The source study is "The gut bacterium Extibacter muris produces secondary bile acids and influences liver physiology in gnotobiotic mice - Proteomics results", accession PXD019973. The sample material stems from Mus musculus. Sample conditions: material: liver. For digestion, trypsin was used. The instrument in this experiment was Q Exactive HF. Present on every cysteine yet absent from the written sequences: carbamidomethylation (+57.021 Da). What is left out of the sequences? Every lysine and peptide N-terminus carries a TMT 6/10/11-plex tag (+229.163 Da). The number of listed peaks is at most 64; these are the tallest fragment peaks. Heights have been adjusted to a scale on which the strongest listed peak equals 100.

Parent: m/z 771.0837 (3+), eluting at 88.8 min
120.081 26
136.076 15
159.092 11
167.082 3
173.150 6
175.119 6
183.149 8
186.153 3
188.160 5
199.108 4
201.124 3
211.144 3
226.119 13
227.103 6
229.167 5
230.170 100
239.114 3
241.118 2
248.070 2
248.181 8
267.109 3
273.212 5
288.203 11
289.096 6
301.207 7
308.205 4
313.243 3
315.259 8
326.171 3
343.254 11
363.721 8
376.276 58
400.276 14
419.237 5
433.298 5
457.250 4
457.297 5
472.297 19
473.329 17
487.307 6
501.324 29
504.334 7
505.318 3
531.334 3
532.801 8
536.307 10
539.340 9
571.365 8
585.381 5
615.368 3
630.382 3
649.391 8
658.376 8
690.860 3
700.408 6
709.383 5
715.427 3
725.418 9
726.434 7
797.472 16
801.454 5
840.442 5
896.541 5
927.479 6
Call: AVTPQAVSCQLSDWYK, probability 90%
PTMs: only the fixed ones; Formula: C98[13C]8H165N23[15N]2O30S; Theoretical neutral mass: 2310.2084 Da; Explained intensity: 51%; Backbone bonds with an ion: 11 of 15; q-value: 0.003; Order not fixed by the main ion series: P4-Q5, S8-L11
Labelled peaks: cleaved tag = 230.17 | y1 = 376.28 | b3 = 501.32 | a3 = 473.33 | b6 = 797.47 | imm(Y) = 136.08 | b2 = 400.28 | imm(W) = 159.09 | y2 = 539.34 | y3 = 725.42 | b5 = 726.43 | b1 = 301.21 | y5 = 927.48 | y4 = 840.44 | a1 = 273.21 | b7 = 896.54